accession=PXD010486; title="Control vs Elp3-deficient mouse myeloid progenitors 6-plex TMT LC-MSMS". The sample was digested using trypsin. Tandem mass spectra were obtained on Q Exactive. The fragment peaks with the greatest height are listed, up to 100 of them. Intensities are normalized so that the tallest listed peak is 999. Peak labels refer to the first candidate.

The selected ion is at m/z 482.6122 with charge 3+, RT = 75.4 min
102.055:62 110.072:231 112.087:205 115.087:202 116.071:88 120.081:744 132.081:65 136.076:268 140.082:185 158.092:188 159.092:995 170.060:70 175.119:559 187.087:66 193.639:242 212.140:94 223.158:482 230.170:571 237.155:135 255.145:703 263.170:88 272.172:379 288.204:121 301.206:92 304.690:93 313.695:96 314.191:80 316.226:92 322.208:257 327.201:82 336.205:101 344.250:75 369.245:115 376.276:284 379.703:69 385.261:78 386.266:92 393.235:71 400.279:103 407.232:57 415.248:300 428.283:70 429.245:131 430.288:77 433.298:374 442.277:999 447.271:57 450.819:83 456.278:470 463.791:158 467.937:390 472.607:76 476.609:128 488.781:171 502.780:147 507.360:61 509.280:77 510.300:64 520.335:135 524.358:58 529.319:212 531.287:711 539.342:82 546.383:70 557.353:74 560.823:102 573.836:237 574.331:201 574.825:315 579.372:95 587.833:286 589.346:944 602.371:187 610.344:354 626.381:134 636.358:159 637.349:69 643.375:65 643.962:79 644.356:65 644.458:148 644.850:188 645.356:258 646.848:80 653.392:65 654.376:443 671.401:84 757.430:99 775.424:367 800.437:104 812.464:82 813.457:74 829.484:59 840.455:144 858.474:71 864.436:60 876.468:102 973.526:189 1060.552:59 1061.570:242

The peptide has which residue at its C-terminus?
Arginine, i.e. R.

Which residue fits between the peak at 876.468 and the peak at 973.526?
The difference is 97.058, which corresponds to proline (P), residue mass 97.053.

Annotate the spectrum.
112.09: Imm-R-NH3; 120.08: Imm-F; 158.09: y1-NH3; 159.09: Imm-W; 175.12: y1; 193.64: b1 2+; 230.17: tag ion; 237.16: b2 2+; 255.15: y2-NH3; 272.17: y2; 327.20: b4-H2O 2+; 336.21: b4 2+; 379.70: y6-NH3 2+; 386.27: b1; 429.25: b5 2+; 442.28: y4; 456.28: b2-NH3; 476.61: precursor-H2O 3+; 502.78: b6 2+; 531.29: b7 2+; 587.83: b8 2+; 589.35: y5; 636.36: b9 2+; 653.39: b4-H2O; 654.38: b4-NH3; 671.40: b4; 775.42: y6; 840.46: b5-NH3; 876.47: y7; 973.53: y8; 1060.55: y9; 1061.57: b7

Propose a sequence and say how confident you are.
[TMT6plex]-RSPTWFGIPR
Chance of being right: 99%

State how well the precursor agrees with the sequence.
The calculated value is m/z 482.6120, and the resulting error is +0.4 ppm.

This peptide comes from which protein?
General transcription factor II-I (Gtf2i, Q9ESZ8), residues 619 to 628.

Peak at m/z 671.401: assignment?
You are looking at b4 at m/z 671.401, which corresponds to the first 4 residues (RSPT), charge 1+.